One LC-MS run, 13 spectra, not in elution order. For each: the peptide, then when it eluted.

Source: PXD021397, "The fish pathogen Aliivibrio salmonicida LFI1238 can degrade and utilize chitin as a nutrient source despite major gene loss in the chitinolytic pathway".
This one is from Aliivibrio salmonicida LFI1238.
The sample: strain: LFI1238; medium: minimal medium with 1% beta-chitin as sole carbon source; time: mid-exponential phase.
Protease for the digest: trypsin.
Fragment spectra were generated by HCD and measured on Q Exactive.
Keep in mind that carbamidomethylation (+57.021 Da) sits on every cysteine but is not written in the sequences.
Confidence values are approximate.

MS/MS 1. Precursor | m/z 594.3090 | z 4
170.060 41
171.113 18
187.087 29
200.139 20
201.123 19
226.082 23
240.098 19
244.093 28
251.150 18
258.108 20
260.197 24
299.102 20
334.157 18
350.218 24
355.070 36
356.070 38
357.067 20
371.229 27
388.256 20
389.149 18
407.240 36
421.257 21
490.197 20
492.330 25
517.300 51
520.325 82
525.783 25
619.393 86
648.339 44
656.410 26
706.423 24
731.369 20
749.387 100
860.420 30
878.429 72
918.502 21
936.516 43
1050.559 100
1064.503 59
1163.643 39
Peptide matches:
  VAVHLVSTENLFWETMEQLK	near certain, 99%
Matched peaks: 260.20: y2, 388.26: y3, 517.30: y4, 648.34: y5, 749.39: y6, 878.43: y7, 1064.50: y8, 171.11: b2, 407.24: b4, 520.33: b5, 619.39: b6, 706.42: b7, 936.52: b9, 1050.56: b10, 525.78: b10^2+, 1163.64: b11, 371.23: y3-17, 731.37: y6-18, 860.42: y7-18, 918.50: b9-18, 492.33: a5, 226.08: int. EN-18, 240.10: int. EQ-18, 244.09: int. EN, 251.15: int. HL, 258.11: int. EQ, 334.16: int. FW, 350.22: int. VHL, 389.15: int. MEQ, 421.26: int. AVHL, 490.20: int. TMEQ
Retention time: 55.4 min

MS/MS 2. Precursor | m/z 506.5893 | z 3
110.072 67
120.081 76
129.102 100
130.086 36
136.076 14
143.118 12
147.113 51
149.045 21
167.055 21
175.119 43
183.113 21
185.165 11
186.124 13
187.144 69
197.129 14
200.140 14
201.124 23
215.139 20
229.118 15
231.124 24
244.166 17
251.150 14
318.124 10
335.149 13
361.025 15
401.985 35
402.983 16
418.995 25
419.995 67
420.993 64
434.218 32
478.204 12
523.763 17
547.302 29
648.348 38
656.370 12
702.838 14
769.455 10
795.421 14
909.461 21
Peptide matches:
  LDDKHNFTLVCR	near certain, 99%
Matched peaks: 175.12: y1, 335.15: y2, 434.22: y3, 547.30: y4, 648.35: y5, 795.42: y6, 909.46: y7, 523.76: y8^2+, 702.84: y11^2+, 229.12: b2, 318.12: y2-17, 201.12: a2, 110.07: imm. H, 120.08: imm. F
Retention time: 18.2 min

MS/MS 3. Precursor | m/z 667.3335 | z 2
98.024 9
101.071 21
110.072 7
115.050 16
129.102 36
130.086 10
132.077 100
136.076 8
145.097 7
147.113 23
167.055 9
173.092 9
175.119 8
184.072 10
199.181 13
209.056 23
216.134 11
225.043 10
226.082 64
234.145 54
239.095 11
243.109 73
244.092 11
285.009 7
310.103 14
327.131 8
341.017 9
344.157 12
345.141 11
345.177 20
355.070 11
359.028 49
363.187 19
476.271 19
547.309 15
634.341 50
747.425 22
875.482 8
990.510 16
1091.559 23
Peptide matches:
  NQTDQISALESK	near certain, 99%
Matched peaks: 147.11: y1, 234.15: y2, 363.19: y3, 476.27: y4, 547.31: y5, 634.34: y6, 747.43: y7, 875.48: y8, 990.51: y9, 1091.56: y10, 243.11: b2, 344.16: b3, 129.10: y1-18, 130.09: y1-17, 216.13: y2-18, 345.18: y3-18, 226.08: b2-17, 327.13: b3-17, 244.09: int. DQ, 345.14: int. QTD, 101.07: imm. Q
Retention time: 19.6 min

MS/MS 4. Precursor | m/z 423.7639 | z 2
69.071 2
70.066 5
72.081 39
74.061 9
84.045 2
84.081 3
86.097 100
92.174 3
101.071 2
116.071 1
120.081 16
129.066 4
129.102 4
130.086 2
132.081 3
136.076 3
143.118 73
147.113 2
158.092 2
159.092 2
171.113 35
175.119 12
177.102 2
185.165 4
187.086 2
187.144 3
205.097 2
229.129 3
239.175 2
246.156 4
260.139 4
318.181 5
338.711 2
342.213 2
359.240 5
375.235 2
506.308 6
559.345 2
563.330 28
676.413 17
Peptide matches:
  AVIGFLAR	near certain, 99%
Matched peaks: 175.12: y1, 246.16: y2, 359.24: y3, 506.31: y4, 563.33: y5, 676.41: y6, 338.71: y6^2+, 171.11: b2, 158.09: y1-17, 229.13: y2-17, 342.21: y3-17, 143.12: a2, 177.10: int. GF-28, 205.10: int. GF, 318.18: int. IGF, 72.08: imm. V, 86.10: imm. L/I, 120.08: imm. F
Retention time: 32.4 min

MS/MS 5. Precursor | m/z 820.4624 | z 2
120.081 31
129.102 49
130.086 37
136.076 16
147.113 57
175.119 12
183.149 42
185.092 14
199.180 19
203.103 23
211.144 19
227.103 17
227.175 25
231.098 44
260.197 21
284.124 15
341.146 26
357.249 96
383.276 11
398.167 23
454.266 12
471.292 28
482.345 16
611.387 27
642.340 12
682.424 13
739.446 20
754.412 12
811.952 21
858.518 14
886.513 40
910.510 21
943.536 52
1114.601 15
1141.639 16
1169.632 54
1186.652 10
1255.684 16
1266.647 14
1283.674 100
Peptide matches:
  RLLVEAGFGPENPLK	near certain, 99%
Matched peaks: 147.11: y1, 260.20: y2, 357.25: y3, 471.29: y4, 754.41: y7, 383.28: b3, 482.35: b4, 611.39: b5, 682.42: b6, 739.45: b7, 886.51: b8, 943.54: b9, 1169.63: b11, 1283.67: b12, 642.34: b12^2+, 129.10: y1-18, 130.09: y1-17, 454.27: y4-17, 1266.65: b12-17, 858.52: a8, 1141.64: a11, 1255.68: a12, 811.95: precursor-17^2+, 183.15: int. PL-28, 199.18: int. LL-28, 211.14: int. PL, 227.10: int. PE, 227.18: int. LL, 284.12: int. GPE, 341.15: int. PEN, 398.17: int. GPEN, 120.08: imm. F
Retention time: 33.4 min

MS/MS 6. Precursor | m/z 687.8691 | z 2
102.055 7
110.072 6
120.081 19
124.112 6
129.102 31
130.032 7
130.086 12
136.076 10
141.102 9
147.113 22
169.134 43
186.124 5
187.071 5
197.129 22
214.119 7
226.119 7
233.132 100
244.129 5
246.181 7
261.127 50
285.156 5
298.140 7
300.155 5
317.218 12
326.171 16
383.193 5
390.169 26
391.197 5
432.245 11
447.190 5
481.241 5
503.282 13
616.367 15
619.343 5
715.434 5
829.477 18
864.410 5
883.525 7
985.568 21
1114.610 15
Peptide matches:
  M[Oxidation]LEGVNVLADAVK	near certain, 99%
Matched peaks: 147.11: y1, 246.18: y2, 317.22: y3, 432.25: y4, 503.28: y5, 616.37: y6, 715.43: y7, 829.48: y8, 985.57: y10, 1114.61: y11, 261.13: b2, 390.17: b3, 447.19: b4, 129.10: y1-18, 130.09: y1-17, 197.13: b2-64, 326.17: b3-64, 383.19: b4-64, 233.13: a2, 186.12: int. VN-28, 187.07: int. EG, 214.12: int. VN, 300.16: int. LEG, 102.06: imm. E
Retention time: 38.3 min

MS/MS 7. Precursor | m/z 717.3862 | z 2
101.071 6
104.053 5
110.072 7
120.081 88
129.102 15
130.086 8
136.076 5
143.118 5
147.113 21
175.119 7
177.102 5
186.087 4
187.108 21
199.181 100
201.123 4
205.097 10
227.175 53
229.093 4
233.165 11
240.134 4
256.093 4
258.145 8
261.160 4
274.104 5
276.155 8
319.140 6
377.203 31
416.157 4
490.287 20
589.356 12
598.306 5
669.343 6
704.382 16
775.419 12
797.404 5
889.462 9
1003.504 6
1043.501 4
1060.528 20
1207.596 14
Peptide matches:
  LLFGNNADVITEK	near certain, 99%
Matched peaks: 147.11: y1, 276.16: y2, 377.20: y3, 490.29: y4, 589.36: y5, 704.38: y6, 775.42: y7, 889.46: y8, 1003.50: y9, 1060.53: y10, 1207.60: y11, 227.18: b2, 129.10: y1-18, 130.09: y1-17, 258.15: y2-18, 1043.50: y10-17, 199.18: a2, 177.10: int. FG-28, 186.09: int. NA, 205.10: int. FG, 229.09: int. NN, 233.17: int. LF-28, 261.16: int. LF, 319.14: int. FGN, 120.08: imm. F
Retention time: 35.8 min

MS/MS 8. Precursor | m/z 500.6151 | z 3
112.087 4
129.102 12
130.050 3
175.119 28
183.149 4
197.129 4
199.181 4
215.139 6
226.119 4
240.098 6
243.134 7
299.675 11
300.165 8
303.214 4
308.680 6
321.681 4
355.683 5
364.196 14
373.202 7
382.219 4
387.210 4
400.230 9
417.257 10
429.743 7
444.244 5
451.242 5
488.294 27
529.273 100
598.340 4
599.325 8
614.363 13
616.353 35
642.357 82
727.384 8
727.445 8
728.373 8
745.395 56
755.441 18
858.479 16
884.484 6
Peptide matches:
  RAATEIIEQANKR	near certain, 99%
Matched peaks: 175.12: y1, 303.21: y2, 417.26: y3, 488.29: y4, 616.35: y5, 308.68: y5^2+, 745.40: y6, 373.20: y6^2+, 858.48: y7, 429.74: y7^2+, 400.23: b4, 529.27: b5, 642.36: b6, 321.68: b6^2+, 755.44: b7, 884.48: b8, 300.17: y5-17^2+, 727.38: y6-18, 728.37: y6-17, 364.20: y6-18^2+, 382.22: b4-18, 614.36: a6, 727.45: a7, 215.14: int. EI-28, 243.13: int. EI, 112.09: imm. R-17
Retention time: 14.1 min

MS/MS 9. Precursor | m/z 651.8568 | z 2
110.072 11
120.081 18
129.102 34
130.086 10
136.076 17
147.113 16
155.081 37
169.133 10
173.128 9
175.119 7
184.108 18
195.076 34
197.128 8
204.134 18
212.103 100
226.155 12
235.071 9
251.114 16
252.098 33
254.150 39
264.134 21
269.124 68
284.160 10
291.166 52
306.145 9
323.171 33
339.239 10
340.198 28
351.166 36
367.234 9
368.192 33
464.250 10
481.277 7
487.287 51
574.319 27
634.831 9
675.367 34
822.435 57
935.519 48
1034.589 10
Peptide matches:
  NPGVIFTSPVSGK	near certain, 99%
Matched peaks: 147.11: y1, 204.13: y2, 291.17: y3, 487.29: y5, 574.32: y6, 675.37: y7, 822.44: y8, 935.52: y9, 1034.59: y10, 212.10: b2, 269.12: b3, 368.19: b4, 481.28: b5, 129.10: y1-18, 130.09: y1-17, 195.08: b2-17, 251.11: b3-18, 252.10: b3-17, 351.17: b4-17, 464.25: b5-17, 184.11: a2, 340.20: a4, 155.08: int. PG, 169.13: int. PV-28, 197.13: int. PV, 254.15: int. PGV, 284.16: int. SPV, 367.23: int. PGVI, 120.08: imm. F
Retention time: 29.8 min

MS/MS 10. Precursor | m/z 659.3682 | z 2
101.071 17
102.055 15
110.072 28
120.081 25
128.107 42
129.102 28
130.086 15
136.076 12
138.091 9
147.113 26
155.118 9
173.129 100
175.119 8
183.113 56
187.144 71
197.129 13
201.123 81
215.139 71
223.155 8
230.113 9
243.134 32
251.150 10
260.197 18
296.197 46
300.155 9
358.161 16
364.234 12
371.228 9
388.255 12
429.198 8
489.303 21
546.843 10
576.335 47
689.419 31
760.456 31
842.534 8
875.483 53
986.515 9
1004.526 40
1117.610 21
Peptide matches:
  VTLEDALSTQLK	near certain, 99%
Matched peaks: 147.11: y1, 260.20: y2, 388.26: y3, 489.30: y4, 576.34: y5, 689.42: y6, 760.46: y7, 875.48: y8, 1004.53: y9, 1117.61: y10, 201.12: b2, 129.10: y1-18, 130.09: y1-17, 371.23: y3-17, 986.52: y9-18, 183.11: b2-18, 296.20: b3-18, 173.13: a2, 187.14: int. TL-28, 197.13: int. TL-18, 215.14: int. TL, 230.11: int. TQ, 243.13: int. LE, 300.16: int. DAL, 358.16: int. LED, 429.20: int. LEDA, 101.07: imm. Q, 102.06: imm. E
Retention time: 39.2 min

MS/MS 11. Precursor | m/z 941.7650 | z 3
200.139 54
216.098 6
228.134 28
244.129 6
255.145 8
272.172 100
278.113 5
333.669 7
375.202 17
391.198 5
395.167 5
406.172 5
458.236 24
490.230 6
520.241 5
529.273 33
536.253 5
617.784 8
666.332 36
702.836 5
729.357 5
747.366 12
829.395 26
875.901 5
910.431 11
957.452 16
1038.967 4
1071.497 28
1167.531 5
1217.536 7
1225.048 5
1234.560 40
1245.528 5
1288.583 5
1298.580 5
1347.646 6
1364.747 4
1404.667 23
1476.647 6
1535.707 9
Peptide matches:
  NLFDKEYYSQMGIYNQYHAGEPR	near certain, 99%
Matched peaks: 272.17: y2, 458.24: y4, 529.27: y5, 666.33: y6, 333.67: y6^2+, 829.40: y7, 957.45: y8, 1071.50: y9, 536.25: y9^2+, 1234.56: y10, 617.78: y10^2+, 1347.65: y11, 1404.67: y12, 702.84: y12^2+, 1535.71: y13, 875.90: y15^2+, 1038.97: y17^2+, 1167.53: y19^2+, 1225.05: y20^2+, 1298.58: y21^2+, 228.13: b2, 375.20: b3, 490.23: b4, 747.37: b6, 910.43: b7, 1288.58: b10, 1476.65: b12, 255.15: y2-17, 1217.54: y10-17, 729.36: b6-18, 200.14: a2, 216.10: int. SQ, 244.13: int. DK, 278.11: int. YN, 391.20: int. FDK, 395.17: int. HAGE, 406.17: int. YNQ, 520.24: int. FDKE
Retention time: 34.3 min

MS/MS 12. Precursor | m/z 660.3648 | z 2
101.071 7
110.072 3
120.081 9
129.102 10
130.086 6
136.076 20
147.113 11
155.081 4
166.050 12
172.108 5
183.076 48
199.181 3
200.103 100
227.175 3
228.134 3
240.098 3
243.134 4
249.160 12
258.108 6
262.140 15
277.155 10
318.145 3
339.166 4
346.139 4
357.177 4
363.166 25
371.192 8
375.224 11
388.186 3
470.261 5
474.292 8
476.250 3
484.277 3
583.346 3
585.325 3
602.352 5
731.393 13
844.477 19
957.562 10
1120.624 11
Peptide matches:
  AQYLLEQVLDK	near certain, 99%
Matched peaks: 147.11: y1, 262.14: y2, 375.22: y3, 474.29: y4, 602.35: y5, 731.39: y6, 844.48: y7, 957.56: y8, 1120.62: y9, 200.10: b2, 363.17: b3, 476.25: b4, 129.10: y1-18, 130.09: y1-17, 585.33: y5-17, 183.08: b2-17, 346.14: b3-17, 172.11: a2, 199.18: int. LL-28, 227.18: int. LL, 228.13: int. QV, 240.10: int. EQ-18, 243.13: int. LE, 249.16: int. YL-28, 258.11: int. EQ, 277.16: int. YL, 339.17: int. EQV-18, 357.18: int. EQV, 371.19: int. LEQ, 470.26: int. LEQV, 484.28: int. LLEQ, 101.07: imm. Q, 136.08: imm. Y
Retention time: 41.9 min

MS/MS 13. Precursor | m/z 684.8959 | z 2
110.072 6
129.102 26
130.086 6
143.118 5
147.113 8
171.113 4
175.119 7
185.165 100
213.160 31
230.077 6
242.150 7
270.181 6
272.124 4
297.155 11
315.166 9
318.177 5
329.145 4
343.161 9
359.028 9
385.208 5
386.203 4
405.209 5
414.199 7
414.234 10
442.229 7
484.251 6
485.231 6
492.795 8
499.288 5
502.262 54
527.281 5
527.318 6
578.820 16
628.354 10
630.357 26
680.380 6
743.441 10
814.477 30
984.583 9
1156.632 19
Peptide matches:
  IVGDGIAIKPSGNK	near certain, 99%
Matched peaks: 147.11: y1, 318.18: y3, 405.21: y4, 502.26: y5, 630.36: y6, 743.44: y7, 814.48: y8, 984.58: y10, 492.80: y10^2+, 1156.63: y12, 578.82: y12^2+, 628.35: y13^2+, 213.16: b2, 270.18: b3, 385.21: b4, 442.23: b5, 129.10: y1-18, 130.09: y1-17, 484.25: y5-18, 485.23: y5-17, 185.17: a2, 414.23: a5, 143.12: int. GI-28, 171.11: int. GI, 230.08: int. GDG, 242.15: int. GIA, 272.12: int. VGD, 329.15: int. VGDG, 343.16: int. GDGI
Retention time: 17.5 min